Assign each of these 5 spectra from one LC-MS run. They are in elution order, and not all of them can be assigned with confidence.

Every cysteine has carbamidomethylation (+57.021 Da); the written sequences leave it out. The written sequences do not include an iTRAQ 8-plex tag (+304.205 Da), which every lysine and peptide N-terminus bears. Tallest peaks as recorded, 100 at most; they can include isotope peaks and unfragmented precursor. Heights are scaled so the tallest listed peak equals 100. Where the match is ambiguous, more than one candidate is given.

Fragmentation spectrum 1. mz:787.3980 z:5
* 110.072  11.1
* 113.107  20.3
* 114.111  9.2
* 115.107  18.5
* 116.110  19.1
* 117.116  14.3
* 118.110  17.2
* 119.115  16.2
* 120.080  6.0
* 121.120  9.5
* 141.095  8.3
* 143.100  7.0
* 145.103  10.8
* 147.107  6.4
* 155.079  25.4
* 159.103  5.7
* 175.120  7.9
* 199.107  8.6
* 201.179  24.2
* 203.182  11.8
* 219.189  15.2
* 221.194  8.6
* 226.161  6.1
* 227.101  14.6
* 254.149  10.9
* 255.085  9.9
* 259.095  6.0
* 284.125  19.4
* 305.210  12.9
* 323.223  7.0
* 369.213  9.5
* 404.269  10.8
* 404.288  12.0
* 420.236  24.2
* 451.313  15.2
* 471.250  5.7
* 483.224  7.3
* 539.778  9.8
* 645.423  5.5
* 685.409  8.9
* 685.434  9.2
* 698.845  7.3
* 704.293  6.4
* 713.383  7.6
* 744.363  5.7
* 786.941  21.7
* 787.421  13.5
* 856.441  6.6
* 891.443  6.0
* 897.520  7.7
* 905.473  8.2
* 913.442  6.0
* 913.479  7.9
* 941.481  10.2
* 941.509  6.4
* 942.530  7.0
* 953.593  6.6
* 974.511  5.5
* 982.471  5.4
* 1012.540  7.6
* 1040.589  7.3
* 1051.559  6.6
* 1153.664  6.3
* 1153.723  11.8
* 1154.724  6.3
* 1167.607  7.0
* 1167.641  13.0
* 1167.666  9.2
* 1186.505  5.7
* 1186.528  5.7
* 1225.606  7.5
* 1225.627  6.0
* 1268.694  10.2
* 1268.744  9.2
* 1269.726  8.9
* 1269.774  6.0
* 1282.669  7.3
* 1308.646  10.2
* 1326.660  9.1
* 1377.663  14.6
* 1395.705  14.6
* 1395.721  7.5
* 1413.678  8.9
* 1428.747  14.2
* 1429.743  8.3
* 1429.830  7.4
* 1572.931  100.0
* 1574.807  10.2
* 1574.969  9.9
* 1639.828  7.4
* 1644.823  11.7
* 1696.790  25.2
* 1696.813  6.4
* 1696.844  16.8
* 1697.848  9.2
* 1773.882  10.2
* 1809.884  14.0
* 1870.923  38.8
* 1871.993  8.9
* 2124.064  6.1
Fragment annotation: y1 +K at 451.313, y1²⁺ at 226.161, y3 +SF at 685.409, y7 at 1167.641, y8 +N(deam) at 1282.669, y11 +TNF at 1644.823, y12 +E at 1773.882, y13 +P at 1870.923, y16 +PGV at 2124.064, b1 +V at 404.288, b4 +GHD at 713.383, b6 +ID at 941.509, b6²⁺ at 471.250, b7²⁺ +H at 539.778, b8 +F at 1225.627, b9 +T at 1326.660, b10 +S at 1413.678, b12 +PE at 1639.828, b13 +G at 1696.813, b14 +I at 1809.884, b14²⁺ at 905.473, b9-H2O at 1308.646, b10-H2O at 1395.705, PGV internal at 254.149, PEG internal at 284.125, immonium H at 110.072, tag ion at 305.210, reporter ion at 113.107, reporter ion at 114.111, reporter ion at 115.107, reporter ion at 116.110, reporter ion at 117.116, reporter ion at 118.110, reporter ion at 119.115, reporter ion at 121.120
Possible identities:
1. VGHDIDHFTSPEGIPGVPETNFN(deam)N(deam)RPNSFK (long shot)
2. VGHDIDHFTSPEGIPGVPETNFN(deam)NRPN(deam)SFK (long shot)
3. VGHDIDHFTSPEGIPGVPETN(deam)FNN(deam)RPNSFK (long shot)
4. VGHDIDHFTSPEGIPGVPETN(deam)FNNRPN(deam)SFK (long shot)
The peaks do not settle the modification site.

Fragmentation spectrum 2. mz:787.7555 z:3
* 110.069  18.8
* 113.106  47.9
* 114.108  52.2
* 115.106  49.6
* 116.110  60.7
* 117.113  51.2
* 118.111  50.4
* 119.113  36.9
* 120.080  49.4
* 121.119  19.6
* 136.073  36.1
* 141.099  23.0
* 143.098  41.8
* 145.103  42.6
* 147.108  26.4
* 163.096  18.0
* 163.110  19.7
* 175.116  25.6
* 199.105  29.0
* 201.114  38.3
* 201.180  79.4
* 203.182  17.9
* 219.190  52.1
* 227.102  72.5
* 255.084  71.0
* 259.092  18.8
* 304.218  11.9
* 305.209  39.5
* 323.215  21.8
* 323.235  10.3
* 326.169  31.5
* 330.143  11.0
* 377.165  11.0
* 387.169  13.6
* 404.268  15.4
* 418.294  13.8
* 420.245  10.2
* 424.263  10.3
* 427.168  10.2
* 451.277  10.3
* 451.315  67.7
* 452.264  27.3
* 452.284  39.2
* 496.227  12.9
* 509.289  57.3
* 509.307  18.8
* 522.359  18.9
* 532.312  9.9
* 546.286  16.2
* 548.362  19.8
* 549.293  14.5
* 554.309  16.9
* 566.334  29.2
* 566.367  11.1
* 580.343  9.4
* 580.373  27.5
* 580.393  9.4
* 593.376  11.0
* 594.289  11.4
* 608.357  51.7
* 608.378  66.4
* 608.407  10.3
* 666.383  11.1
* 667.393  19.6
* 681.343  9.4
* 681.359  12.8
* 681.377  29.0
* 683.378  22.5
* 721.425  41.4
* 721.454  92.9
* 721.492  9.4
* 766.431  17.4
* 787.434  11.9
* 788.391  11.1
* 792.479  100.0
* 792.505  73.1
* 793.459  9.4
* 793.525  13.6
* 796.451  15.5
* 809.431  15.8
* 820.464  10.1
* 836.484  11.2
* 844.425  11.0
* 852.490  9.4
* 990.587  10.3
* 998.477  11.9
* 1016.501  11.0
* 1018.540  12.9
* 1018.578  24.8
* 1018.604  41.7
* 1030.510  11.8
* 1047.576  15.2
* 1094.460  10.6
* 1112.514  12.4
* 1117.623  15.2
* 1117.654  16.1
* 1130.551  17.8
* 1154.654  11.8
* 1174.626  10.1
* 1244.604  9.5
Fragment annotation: y1 +K at 451.315, y2 +D at 566.334, y3 +D at 681.377, y4 +Y at 844.425, b1 +F at 452.284, b2 +G at 509.307, b3 +V at 608.378, b4 +L at 721.454, b5 +A at 792.479, b7 +PE at 1018.578, b8 +V at 1117.654, y6-NH3 at 998.477, y7-H2O at 1112.514, a3 at 580.373, a7 at 990.587, PEV internal at 326.169, immonium Y at 136.073, reporter ion at 113.106, reporter ion at 114.108, reporter ion at 115.106, reporter ion at 116.110, reporter ion at 117.113, reporter ion at 118.111, reporter ion at 119.113, reporter ion at 121.119
Possible identities:
1. FGVLAPEVLDGNYDDK with an M+1 precursor (very likely)
Matched intensity: 38%
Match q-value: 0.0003

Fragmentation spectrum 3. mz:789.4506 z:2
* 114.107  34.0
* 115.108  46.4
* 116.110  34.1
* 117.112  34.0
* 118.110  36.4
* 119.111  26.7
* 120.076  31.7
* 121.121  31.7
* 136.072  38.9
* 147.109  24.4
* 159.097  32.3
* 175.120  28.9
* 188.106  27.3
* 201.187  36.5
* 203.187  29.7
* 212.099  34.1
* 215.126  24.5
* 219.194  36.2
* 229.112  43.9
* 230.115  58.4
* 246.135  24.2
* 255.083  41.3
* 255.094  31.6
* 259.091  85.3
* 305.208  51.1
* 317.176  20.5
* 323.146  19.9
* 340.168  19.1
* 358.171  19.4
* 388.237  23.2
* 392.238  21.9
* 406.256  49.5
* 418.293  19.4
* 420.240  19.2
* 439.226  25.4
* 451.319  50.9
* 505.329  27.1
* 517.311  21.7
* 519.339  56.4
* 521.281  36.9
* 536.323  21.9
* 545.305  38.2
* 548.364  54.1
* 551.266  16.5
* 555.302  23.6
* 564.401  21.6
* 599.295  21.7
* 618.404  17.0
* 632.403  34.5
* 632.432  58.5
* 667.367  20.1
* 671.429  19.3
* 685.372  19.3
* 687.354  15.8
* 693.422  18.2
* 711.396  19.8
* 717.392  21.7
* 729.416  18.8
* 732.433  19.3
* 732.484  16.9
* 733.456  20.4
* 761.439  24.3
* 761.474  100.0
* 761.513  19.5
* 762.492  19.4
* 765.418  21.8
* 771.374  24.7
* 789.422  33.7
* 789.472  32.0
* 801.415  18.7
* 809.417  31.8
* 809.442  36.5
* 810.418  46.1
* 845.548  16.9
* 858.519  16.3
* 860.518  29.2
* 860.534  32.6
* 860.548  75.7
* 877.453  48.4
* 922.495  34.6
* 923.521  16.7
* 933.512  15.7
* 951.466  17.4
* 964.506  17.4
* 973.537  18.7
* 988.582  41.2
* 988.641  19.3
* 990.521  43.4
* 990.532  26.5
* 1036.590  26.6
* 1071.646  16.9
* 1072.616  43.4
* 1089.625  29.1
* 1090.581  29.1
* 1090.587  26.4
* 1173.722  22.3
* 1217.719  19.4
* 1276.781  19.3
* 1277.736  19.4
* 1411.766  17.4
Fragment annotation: b1 +T at 406.256, b2 +I at 519.339, b3 +L at 632.432, b4 +E at 761.474, b5 +V at 860.534, b6 +Q at 988.582, b7 +T at 1089.625, y2-H2O at 229.112, b7-H2O at 1071.646, b7-NH3 at 1072.616, tag ion at 305.208, reporter ion at 114.107, reporter ion at 115.108, reporter ion at 116.110, reporter ion at 117.112, reporter ion at 118.110, reporter ion at 119.111, reporter ion at 121.121
Possible identities:
1. TILEVQTQ(deam)LDL (toss-up)
2. TILEVQTQLDL with an M+1 precursor (toss-up)
Deamidation and a 13C precursor both add about 1 Da.

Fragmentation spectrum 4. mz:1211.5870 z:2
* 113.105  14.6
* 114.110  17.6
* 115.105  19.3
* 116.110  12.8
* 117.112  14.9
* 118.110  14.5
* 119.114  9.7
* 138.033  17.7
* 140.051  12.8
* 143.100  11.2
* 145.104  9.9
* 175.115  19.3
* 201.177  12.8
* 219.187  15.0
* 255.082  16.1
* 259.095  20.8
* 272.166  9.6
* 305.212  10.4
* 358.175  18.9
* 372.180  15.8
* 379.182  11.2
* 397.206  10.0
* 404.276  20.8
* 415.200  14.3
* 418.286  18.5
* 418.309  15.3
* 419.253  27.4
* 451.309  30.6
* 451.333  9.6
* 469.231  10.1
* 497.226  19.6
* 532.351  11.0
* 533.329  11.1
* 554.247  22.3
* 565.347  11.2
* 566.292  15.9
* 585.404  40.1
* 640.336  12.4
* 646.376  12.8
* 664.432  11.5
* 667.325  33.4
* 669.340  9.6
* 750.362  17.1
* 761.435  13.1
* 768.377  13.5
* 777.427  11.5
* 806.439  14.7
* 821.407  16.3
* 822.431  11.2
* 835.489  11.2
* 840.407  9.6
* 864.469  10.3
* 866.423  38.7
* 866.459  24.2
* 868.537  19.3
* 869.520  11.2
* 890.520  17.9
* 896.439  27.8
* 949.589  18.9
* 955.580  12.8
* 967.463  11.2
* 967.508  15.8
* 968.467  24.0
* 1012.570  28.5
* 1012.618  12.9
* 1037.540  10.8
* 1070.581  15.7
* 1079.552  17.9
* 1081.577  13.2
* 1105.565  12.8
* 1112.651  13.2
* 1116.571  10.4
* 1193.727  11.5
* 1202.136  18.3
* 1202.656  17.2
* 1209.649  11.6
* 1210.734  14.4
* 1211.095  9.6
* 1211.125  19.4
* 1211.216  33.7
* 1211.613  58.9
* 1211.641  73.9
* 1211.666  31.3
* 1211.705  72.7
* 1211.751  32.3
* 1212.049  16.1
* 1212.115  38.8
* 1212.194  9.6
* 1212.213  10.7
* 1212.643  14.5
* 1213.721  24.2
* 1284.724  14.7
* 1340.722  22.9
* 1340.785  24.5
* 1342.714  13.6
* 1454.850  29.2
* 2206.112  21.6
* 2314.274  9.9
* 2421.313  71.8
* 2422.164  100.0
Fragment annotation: y1 +R at 175.115, y6 at 866.423, b1 +N at 419.253, b2 +L at 532.351, b3 +N at 646.376, b4 +M at 777.427, b5 +L at 890.520, prec at 2422.164, tag ion at 305.212, reporter ion at 113.105, reporter ion at 114.110, reporter ion at 115.105, reporter ion at 116.110, reporter ion at 117.112, reporter ion at 118.110, reporter ion at 119.114
Possible identities:
1. NLNMLQEMYN(deam)NWPFFR (toss-up)

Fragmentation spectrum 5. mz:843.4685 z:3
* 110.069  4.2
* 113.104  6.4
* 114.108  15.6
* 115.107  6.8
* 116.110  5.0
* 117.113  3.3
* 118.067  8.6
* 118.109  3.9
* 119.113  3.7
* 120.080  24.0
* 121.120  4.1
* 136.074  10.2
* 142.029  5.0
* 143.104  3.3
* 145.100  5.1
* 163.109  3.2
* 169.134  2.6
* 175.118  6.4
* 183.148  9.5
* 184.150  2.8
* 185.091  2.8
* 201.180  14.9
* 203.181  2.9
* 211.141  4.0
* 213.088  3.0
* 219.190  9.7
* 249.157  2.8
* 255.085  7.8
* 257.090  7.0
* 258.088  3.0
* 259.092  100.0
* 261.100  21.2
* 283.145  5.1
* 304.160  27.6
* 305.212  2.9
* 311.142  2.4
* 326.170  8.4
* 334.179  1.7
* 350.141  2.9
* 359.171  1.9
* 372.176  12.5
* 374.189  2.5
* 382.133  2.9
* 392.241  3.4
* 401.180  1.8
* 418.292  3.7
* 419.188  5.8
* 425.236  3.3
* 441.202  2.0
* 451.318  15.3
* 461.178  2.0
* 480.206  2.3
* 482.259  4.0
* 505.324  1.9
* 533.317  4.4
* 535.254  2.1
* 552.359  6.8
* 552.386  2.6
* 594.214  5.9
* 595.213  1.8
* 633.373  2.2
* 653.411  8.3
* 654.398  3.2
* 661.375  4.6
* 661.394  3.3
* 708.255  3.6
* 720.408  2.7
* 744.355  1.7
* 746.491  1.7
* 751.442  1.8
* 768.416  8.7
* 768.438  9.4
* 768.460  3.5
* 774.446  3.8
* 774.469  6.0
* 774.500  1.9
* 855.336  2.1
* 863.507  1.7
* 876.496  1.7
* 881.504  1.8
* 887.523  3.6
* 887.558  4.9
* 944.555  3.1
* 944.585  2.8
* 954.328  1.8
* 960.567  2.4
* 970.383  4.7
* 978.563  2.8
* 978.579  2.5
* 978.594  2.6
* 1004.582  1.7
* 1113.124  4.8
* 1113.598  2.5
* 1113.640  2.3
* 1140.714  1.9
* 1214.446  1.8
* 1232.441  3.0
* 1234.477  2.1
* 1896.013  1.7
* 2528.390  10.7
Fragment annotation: y1 +R at 175.118, y2 +E at 304.160, y3 +N(deam) at 419.188, y6 +PLD at 744.355, y17 at 1896.013, b1 +S at 392.241, b2 +L at 505.324, b3 +Q at 633.373, b4 +S at 720.408, b6 +VG at 876.496, b7 +Q at 1004.582, b18²⁺ at 1113.124, y3-H2O at 401.180, prec at 2528.390, tag ion at 305.212, reporter ion at 113.104, reporter ion at 114.108, reporter ion at 115.107, reporter ion at 116.110, reporter ion at 117.113, reporter ion at 118.109, reporter ion at 119.113, reporter ion at 121.120
Possible identities:
1. SLQSVGQIIGEVLRPLDN(deam)ER (very likely)
Precursor error: -3.0 ppm
Matched intensity: 21%
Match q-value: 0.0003

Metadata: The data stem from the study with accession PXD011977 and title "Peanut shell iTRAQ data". The sample derives from Arachis hypogaea. Conditions of this sample: run type: fraction series; material: shell; extract: high-pH reversed-phase peptide fraction; itraq channels: mixed treatment conditions. The peptides result from digestion with trypsin. Recorded on TripleTOF 5600.